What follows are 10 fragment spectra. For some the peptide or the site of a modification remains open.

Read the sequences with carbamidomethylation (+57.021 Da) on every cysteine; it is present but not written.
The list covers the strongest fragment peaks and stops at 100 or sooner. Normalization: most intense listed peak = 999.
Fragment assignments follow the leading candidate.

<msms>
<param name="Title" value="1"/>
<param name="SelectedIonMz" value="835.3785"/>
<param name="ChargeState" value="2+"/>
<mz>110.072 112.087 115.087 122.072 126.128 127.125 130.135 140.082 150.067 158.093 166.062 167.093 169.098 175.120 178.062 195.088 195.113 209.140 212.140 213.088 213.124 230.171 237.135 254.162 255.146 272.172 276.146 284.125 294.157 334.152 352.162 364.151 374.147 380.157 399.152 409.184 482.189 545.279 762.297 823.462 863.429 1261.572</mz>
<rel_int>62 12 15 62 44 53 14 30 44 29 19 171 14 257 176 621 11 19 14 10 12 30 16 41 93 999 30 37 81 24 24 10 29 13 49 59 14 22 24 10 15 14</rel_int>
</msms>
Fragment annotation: no ion series assigned
Candidate sequences: unidentified

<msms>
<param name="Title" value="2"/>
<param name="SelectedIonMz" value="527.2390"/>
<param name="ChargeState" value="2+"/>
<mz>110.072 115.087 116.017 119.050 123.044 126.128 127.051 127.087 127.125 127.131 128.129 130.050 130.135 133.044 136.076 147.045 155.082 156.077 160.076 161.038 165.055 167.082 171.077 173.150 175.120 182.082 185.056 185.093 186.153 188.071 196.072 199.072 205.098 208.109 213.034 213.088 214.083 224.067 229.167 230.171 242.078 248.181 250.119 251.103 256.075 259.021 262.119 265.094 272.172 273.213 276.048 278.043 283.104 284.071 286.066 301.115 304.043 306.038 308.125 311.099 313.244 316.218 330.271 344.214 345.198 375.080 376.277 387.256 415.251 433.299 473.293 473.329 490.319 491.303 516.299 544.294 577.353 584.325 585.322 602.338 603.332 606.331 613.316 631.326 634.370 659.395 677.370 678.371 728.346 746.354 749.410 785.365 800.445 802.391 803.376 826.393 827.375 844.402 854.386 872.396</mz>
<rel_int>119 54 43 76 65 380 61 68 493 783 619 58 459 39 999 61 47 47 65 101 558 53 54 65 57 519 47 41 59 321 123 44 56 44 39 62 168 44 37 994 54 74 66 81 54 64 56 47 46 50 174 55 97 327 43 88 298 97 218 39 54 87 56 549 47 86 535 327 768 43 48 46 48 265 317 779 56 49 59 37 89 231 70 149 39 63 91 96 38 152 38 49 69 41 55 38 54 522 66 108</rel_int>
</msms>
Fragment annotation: no ion series assigned
Candidate sequences: no reliable match

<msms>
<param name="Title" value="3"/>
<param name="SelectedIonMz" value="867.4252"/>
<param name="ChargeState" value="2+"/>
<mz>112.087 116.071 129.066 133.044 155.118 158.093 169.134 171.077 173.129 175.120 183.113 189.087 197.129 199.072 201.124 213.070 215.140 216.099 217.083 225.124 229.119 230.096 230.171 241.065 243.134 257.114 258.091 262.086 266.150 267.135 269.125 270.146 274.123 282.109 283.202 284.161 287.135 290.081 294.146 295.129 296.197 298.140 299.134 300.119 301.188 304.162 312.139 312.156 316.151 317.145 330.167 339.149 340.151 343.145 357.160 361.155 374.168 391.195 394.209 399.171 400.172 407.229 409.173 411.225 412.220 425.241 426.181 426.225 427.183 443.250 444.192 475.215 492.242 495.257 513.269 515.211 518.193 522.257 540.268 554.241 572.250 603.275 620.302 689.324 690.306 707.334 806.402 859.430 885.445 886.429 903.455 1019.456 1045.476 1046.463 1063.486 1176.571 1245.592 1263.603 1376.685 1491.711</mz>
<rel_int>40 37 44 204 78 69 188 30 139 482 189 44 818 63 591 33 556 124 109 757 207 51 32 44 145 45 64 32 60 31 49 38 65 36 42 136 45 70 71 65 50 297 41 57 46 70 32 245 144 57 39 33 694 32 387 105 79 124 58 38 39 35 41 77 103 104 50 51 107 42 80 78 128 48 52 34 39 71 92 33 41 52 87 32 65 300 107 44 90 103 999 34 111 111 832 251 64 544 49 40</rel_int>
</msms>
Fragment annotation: 175.120 [y1 +R] | 304.162 [y2 +E] | 391.195 [y3 +S] | 492.242 [y4 +T] | 620.302 [y5 +Q] | 707.334 [y6 +S] | 806.402 [y7 +V] | 903.455 [y8 +P] | 1063.486 [y9 +C] | 1176.571 [y10 +I] | 1263.603 [y11 +S] | 1376.685 [y12 +I] | 1491.711 [y13 +N[Deamidated]] | 243.134 [b2 +EL] | 158.093 [y1-NH3] | 287.135 [y2-NH3] | 374.168 [y3-NH3] | 475.215 [y4-NH3] | 603.275 [y5-NH3] | 689.324 [y6-H2O] | 690.306 [y6-NH3] | 885.445 [y8-H2O] | 886.429 [y8-NH3] | 1045.476 [y9-H2O] | 1046.463 [y9-NH3] | 1245.592 [y11-H2O] | 225.124 [b2-H2O] | 340.151 [b3-H2O] | 540.268 [b5-H2O] | 215.140 [a2] | 330.167 [a3] | 169.134 [PV-CO internal] | 171.077 [TS-H2O internal] | 173.129 [IS-CO internal] | 183.113 [IS-H2O internal] | 189.087 [TS internal] | 197.129 [PV internal] | 199.072 [SE-H2O internal] | 201.124 [IS internal] | 216.099 [SQ internal] | 217.083 [SE internal] | 229.119 [LN[Deamidated] internal] | 230.096 [CP-CO internal] | 258.091 [CP internal] | 266.150 [PVS-H2O internal] | 274.123 [IC internal] | 284.161 [PVS internal] | 298.140 [N[Deamidated]IS-H2O internal] | 299.134 [SQT-H2O internal] | 316.151 [N[Deamidated]IS internal] | 317.145 [SQT internal] | 343.145 [SIC-H2O internal] | 357.160 [CPV internal] | 361.155 [SIC internal] | 412.220 [PVSQ internal] | 444.192 [CPVS internal] | 513.269 [PVSQT internal] | 112.087 [imm(R-NH3)] | 133.044 [imm(C(cam))]
Candidate sequences: {"ELN[Deamidated]ISICPVSQTSER": "secure, 99%"}
Bonds covered: 13 of 14
Taxon: Mus musculus
Stretches of unproven order: E1-L2

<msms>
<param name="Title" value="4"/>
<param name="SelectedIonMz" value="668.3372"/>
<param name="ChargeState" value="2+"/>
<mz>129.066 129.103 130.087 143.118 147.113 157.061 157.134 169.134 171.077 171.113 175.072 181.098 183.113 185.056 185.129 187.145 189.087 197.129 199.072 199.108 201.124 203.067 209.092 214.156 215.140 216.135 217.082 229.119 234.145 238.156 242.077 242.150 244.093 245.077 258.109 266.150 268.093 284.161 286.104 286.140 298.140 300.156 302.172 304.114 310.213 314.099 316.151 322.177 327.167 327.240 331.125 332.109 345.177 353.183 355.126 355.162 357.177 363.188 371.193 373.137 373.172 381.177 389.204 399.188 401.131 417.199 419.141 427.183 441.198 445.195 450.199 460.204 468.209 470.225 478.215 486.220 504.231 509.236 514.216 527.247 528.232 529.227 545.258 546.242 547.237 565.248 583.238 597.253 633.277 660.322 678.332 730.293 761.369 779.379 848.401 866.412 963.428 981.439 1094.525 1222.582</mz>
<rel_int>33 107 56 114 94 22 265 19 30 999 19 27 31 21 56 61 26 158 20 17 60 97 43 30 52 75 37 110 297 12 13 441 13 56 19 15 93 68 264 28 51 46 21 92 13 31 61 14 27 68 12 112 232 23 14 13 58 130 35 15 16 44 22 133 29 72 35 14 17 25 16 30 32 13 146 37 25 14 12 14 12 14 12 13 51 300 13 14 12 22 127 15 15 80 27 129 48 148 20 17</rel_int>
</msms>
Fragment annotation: 147.113 [y1 +K] | 234.145 [y2 +S] | 363.188 [y3 +E] | 478.215 [y4 +N[Deamidated]] | 565.248 [y5 +S] | 678.332 [y6 +L] | 779.379 [y7 +T] | 866.412 [y8 +S] | 981.439 [y9 +N[Deamidated]] | 1094.525 [y10 +I] | 1222.582 [y12 +GA] | 171.113 [b2 +LG] | 242.150 [b3 +A] | 129.103 [y1-H2O] | 130.087 [y1-NH3] | 216.135 [y2-H2O] | 345.177 [y3-H2O] | 460.204 [y4-H2O] | 547.237 [y5-H2O] | 660.322 [y6-H2O] | 761.369 [y7-H2O] | 848.401 [y8-H2O] | 963.428 [y9-H2O] | 143.118 [a2] | 214.156 [a3] | 129.066 [GA internal] | 157.134 [AI-CO internal] | 171.077 [ST-H2O internal] | 175.072 [N[Deamidated]S-CO internal] | 183.113 [LS-H2O internal] | 185.056 [N[Deamidated]S-H2O internal] | 185.129 [AI internal] | 187.145 [TL-CO internal] | 189.087 [ST internal] | 197.129 [TL-H2O internal] | 199.072 [ES-H2O internal] | 201.124 [LS internal] | 203.067 [N[Deamidated]S internal] | 215.140 [TL internal] | 217.082 [ES internal] | 229.119 [IN[Deamidated] internal] | 245.077 [N[Deamidated]E internal] | 284.161 [STL-H2O internal] | 286.104 [N[Deamidated]ST-H2O internal] | 298.140 [IN[Deamidated]S-H2O internal] | 300.156 [AIN[Deamidated] internal] | 302.172 [STL internal] | 304.114 [N[Deamidated]ST internal] | 314.099 [SN[Deamidated]E-H2O internal] | 316.151 [IN[Deamidated]S internal] | 332.109 [SN[Deamidated]E internal] | 357.177 [GAIN[Deamidated] internal] | 389.204 [STLS internal] | 417.199 [IN[Deamidated]ST internal] | 419.141 [SN[Deamidated]ES internal] | 445.195 [LSN[Deamidated]E internal]
Candidate sequences: {"LGAIN[Deamidated]STLSN[Deamidated]ESK": "secure, 99%"}
Bonds covered: 12 of 12
Taxon: Mus musculus
Stretches of unproven order: none

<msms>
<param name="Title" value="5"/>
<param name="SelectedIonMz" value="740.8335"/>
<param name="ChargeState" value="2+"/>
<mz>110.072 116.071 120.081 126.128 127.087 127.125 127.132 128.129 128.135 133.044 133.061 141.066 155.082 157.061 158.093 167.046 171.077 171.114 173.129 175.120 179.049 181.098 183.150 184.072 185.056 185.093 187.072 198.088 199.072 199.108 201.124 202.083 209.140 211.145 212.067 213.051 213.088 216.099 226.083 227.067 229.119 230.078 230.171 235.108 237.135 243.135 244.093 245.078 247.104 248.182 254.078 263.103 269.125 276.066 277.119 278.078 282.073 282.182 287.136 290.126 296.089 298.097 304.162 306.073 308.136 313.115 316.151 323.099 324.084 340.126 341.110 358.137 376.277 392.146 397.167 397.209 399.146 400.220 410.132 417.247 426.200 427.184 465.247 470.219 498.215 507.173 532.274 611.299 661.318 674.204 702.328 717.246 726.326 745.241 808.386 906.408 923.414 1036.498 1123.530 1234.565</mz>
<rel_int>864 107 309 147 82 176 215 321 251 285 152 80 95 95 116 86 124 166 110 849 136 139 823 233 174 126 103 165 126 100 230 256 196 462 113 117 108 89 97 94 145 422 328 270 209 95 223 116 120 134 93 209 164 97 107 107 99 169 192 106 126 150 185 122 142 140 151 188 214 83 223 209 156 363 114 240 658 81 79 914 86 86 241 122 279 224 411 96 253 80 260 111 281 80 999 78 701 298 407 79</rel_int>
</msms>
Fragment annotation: 175.120 [y1 +R] | 304.162 [y2 +E] | 417.247 [y3 +I] | 532.274 [y4 +D] | 661.318 [y5 +E] | 808.386 [y6 +F] | 923.414 [y7 +D] | 1036.498 [y8 +L] | 1123.530 [y9 +S] | 230.078 [b2 +N[Deamidated]N] | 358.137 [b3 +Q] | 158.093 [y1-NH3] | 287.136 [y2-NH3] | 400.220 [y3-NH3] | 1234.565 [y10-NH3] | 212.067 [b2-H2O] | 213.051 [b2-NH3] | 340.126 [b3-H2O] | 341.110 [b3-NH3] | 202.083 [a2] | 316.151 [SLD internal] | 392.146 [DFE internal] | 507.173 [DFED internal] | 120.081 [imm(F)]
Candidate sequences: {"N[Deamidated]NQSLDFEDIER": "uncertain, 50%", "NN[Deamidated]QSLDFEDIER": "uncertain, 45%"}

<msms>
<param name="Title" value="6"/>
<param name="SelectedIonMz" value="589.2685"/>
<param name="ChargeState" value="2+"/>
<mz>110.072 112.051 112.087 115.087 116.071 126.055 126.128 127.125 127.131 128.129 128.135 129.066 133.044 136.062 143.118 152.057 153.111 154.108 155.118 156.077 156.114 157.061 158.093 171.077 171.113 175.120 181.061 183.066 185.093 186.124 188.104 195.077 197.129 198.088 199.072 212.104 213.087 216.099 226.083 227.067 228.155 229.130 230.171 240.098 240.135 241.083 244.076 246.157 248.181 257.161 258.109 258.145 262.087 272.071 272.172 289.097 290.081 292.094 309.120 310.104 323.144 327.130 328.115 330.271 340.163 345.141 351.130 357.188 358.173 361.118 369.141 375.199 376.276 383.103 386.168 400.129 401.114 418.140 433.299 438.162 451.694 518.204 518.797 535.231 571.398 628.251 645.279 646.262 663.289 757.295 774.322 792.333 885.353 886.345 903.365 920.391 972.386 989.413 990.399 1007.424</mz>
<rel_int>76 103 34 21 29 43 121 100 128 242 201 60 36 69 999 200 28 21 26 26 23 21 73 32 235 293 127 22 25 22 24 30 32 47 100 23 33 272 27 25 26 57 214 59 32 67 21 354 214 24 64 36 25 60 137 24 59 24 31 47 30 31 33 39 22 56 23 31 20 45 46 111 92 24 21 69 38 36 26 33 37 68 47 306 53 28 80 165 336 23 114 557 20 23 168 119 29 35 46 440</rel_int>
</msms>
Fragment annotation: 175.120 [y1 +R] | 246.157 [y2 +A] | 375.199 [y3 +E] | 535.231 [y4 +C] | 663.289 [y5 +Q] | 792.333 [y6 +E] | 920.391 [y7 +Q] | 1007.424 [y8 +S] | 171.113 [b2 +GI] | 258.145 [b3 +S] | 158.093 [y1-NH3] | 229.130 [y2-NH3] | 357.188 [y3-H2O] | 358.173 [y3-NH3] | 518.204 [y4-NH3] | 645.279 [y5-H2O] | 646.262 [y5-NH3] | 323.144 [y5-H2O++] | 774.322 [y6-H2O] | 903.365 [y7-NH3] | 451.694 [y7-H2O++] | 989.413 [y8-H2O] | 990.399 [y8-NH3] | 240.135 [b3-H2O] | 143.118 [a2] | 188.104 [SQ-CO internal] | 198.088 [SQ-H2O internal] | 216.099 [SQ internal] | 240.098 [QE-H2O internal] | 258.109 [QE internal] | 262.087 [CE-CO internal] | 272.071 [CE-H2O internal] | 289.097 [QC internal] | 290.081 [CE internal] | 327.130 [SQE-H2O internal] | 345.141 [SQE internal] | 361.118 [CEA internal] | 386.168 [QEQ internal] | 400.129 [EQC-H2O internal] | 418.140 [EQC internal] | 112.087 [imm(R-NH3)] | 133.044 [imm(C(cam))]
Candidate sequences: {"GISQEQCEAR": "probable, 90%"}
Bonds covered: 8 of 9
Stretches of unproven order: G1-I2

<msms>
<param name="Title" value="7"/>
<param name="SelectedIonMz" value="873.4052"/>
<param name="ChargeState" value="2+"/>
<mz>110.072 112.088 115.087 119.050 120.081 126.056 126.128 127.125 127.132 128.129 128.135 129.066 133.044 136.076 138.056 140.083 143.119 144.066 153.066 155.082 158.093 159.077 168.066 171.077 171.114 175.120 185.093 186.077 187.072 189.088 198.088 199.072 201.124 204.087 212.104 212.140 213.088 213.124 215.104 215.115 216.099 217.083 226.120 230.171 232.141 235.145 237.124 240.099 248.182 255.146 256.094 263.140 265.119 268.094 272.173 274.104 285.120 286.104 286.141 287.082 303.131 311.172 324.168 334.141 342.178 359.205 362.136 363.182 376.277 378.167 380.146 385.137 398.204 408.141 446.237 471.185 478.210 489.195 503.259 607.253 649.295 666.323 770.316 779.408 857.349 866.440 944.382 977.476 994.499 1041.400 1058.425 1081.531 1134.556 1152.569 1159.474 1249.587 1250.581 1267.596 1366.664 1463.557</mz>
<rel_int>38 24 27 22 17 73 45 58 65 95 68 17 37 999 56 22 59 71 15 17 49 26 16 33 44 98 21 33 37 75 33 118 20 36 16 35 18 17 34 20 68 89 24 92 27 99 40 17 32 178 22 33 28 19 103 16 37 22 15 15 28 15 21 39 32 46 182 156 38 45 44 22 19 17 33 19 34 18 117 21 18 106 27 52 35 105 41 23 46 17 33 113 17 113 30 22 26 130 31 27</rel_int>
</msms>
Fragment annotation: 175.120 [y1 +R] | 272.173 [y2 +P] | 359.205 [y3 +S] | 446.237 [y4 +S] | 503.259 [y5 +G] | 666.323 [y6 +Y] | 779.408 [y7 +L] | 866.440 [y8 +S] | 994.499 [y9 +Q] | 1081.531 [y10 +S] | 1152.569 [y11 +A] | 1267.596 [y12 +N[Deamidated]] | 1366.664 [y13 +V] | 217.083 [b2 +DT] | 380.146 [b3 +Y] | 158.093 [y1-NH3] | 255.146 [y2-NH3] | 342.178 [y3-NH3] | 649.295 [y6-NH3] | 977.476 [y9-NH3] | 1134.556 [y11-H2O] | 1249.587 [y12-H2O] | 199.072 [b2-H2O] | 362.136 [b3-H2O] | 189.088 [a2] | 159.077 [AS internal] | 185.093 [SP internal] | 187.072 [N[Deamidated]A internal] | 198.088 [SQ-H2O internal] | 201.124 [SL internal] | 215.104 [VN[Deamidated] internal] | 216.099 [SQ internal] | 235.145 [YV-CO internal] | 237.124 [TY-CO internal] | 256.094 [N[Deamidated]AS-H2O internal] | 263.140 [YV internal] | 265.119 [TY internal] | 274.104 [N[Deamidated]AS internal] | 285.120 [SQS-H2O internal] | 286.141 [VN[Deamidated]A internal] | 303.131 [SQS internal] | 378.167 [YVN[Deamidated] internal] | 112.088 [imm(R-NH3)] | 136.076 [imm(Y)] | 1250.581 [y12-H2O isotope]
Candidate sequences: {"DTYVN[Deamidated]ASQSLYGSSPR": "secure, 99%"}
Bonds covered: 14 of 15
Taxon: Mus musculus
Stretches of unproven order: D1-T2

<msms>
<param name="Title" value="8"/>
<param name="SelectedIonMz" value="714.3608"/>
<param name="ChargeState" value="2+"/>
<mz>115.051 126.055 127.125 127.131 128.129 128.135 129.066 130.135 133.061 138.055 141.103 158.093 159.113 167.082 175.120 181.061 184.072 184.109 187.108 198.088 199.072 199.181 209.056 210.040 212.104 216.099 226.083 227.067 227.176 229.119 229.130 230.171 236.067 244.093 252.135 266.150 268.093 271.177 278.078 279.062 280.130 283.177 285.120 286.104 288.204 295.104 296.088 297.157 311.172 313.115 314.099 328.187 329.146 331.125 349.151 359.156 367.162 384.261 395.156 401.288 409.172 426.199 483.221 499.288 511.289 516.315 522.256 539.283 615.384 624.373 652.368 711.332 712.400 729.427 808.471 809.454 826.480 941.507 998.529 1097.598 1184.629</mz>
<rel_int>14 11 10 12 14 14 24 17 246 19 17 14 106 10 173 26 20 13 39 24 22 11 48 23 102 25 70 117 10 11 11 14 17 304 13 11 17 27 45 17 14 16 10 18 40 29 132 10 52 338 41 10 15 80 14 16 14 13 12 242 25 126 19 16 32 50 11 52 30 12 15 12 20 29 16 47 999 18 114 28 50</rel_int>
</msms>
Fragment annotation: 175.120 [y1 +R] | 288.204 [y2 +I] | 401.288 [y3 +L] | 516.315 [y4 +D] | 615.384 [y5 +V] | 729.427 [y6 +N] | 826.480 [y7 +P] | 941.507 [y8 +D] | 998.529 [y9 +G] | 1097.598 [y10 +V] | 1184.629 [y11 +S] | 244.093 [b2 +N[Deamidated]Q] | 331.125 [b3 +S] | 158.093 [y1-NH3] | 271.177 [y2-NH3] | 384.261 [y3-NH3] | 499.288 [y4-NH3] | 712.400 [y6-NH3] | 808.471 [y7-H2O] | 809.454 [y7-NH3] | 226.083 [b2-H2O] | 227.067 [b2-NH3] | 313.115 [b3-H2O] | 314.099 [b3-NH3] | 216.099 [a2] | 159.113 [SV-CO internal] | 184.109 [PN-CO internal] | 187.108 [SV internal] | 199.181 [LI-CO internal] | 212.104 [PN internal] | 227.176 [LI internal] | 229.119 [DL internal] | 311.172 [PNV internal] | 328.187 [VDL internal] | 329.146 [NVD internal] | 359.156 [SVGD internal] | 426.199 [DPNV internal] | 539.283 [PNVDL internal] | 652.368 [PNVDLI internal]
Candidate sequences: {"N[Deamidated]QSVGDPNVDLIR": "favoured, 65%", "NQ[Deamidated]SVGDPNVDLIR": "outside chance, 35%"}
Taxon: Mus musculus

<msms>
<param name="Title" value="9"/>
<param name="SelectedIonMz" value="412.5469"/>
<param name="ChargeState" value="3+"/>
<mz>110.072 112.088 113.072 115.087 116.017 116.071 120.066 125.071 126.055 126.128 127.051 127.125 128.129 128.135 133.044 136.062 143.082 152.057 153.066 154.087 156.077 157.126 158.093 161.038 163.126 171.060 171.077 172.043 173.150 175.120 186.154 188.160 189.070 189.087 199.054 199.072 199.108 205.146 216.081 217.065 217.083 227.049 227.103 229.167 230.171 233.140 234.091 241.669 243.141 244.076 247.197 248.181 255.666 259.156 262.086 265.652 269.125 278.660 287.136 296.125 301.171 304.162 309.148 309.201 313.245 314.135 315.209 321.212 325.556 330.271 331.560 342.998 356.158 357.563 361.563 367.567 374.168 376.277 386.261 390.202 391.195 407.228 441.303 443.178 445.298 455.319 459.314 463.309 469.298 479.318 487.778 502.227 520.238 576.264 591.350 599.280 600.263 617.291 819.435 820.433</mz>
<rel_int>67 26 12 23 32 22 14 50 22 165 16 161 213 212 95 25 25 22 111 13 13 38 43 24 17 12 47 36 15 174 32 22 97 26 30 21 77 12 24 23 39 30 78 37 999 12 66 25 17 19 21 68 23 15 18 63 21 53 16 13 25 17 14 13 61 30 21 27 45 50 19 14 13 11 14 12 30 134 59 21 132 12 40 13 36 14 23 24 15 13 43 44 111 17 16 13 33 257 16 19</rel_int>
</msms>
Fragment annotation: no ion series assigned
Candidate sequences: unknown

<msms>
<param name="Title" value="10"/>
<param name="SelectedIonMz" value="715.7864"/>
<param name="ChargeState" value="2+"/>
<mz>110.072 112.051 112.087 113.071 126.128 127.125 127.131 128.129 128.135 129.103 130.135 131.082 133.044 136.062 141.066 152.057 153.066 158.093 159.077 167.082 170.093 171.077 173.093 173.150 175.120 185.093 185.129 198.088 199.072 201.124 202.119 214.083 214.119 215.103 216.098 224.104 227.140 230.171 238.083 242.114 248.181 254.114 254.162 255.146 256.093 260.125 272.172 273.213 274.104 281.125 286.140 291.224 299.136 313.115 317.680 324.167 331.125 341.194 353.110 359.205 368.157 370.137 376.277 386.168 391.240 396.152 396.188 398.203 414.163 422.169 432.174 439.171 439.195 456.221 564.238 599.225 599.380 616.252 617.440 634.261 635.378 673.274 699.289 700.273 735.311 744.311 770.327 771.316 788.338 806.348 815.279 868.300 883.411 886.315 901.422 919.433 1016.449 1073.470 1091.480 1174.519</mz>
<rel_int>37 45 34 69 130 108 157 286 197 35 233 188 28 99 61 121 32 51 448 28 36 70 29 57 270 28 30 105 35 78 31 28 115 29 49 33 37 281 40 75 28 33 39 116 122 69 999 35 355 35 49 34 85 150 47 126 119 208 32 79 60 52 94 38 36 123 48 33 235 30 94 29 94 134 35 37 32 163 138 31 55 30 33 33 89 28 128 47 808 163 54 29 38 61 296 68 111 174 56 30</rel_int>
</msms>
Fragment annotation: 175.120 [y1 +R] | 272.172 [y2 +P] | 439.171 [y3 +S[Phospho]] | 815.279 [y6 +TCD] | 886.315 [y7 +A] | 159.077 [b2 +TG] | 260.125 [b3 +T] | 432.174 [b5 +GD] | 158.093 [y1-NH3] | 254.162 [y2-H2O] | 255.146 [y2-NH3] | 341.194 [y3-H3PO4] | 456.221 [y4-H3PO4] | 616.252 [y5-H3PO4] | 788.338 [y7-H3PO4] | 868.300 [y7-H2O] | 901.422 [y8-H3PO4] | 1016.449 [y9-H3PO4] | 1073.470 [y10-H3PO4] | 1174.519 [y11-H3PO4] | 141.066 [b2-H2O] | 242.114 [b3-H2O] | 299.136 [b4-H2O] | 414.163 [b5-H2O] | 131.082 [a2] | 173.093 [AT internal] | 185.129 [IA internal] | 198.088 [GTG-H2O internal] | 216.098 [GTG internal] | 256.093 [TGD-H2O internal] | 274.104 [TGD internal] | 286.140 [GDI internal] | 331.125 [GTGD internal] | 112.087 [imm(R-NH3)] | 133.044 [imm(C(cam))]
Candidate sequences: {"TGTGDIATCDS[Phospho]PR": "secure, 99%"}
Bonds covered: 8 of 12
Taxon: Mus musculus
Stretches of unproven order: T1-G2, G4-D5, T8-D10

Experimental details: This sample is of Mus musculus origin. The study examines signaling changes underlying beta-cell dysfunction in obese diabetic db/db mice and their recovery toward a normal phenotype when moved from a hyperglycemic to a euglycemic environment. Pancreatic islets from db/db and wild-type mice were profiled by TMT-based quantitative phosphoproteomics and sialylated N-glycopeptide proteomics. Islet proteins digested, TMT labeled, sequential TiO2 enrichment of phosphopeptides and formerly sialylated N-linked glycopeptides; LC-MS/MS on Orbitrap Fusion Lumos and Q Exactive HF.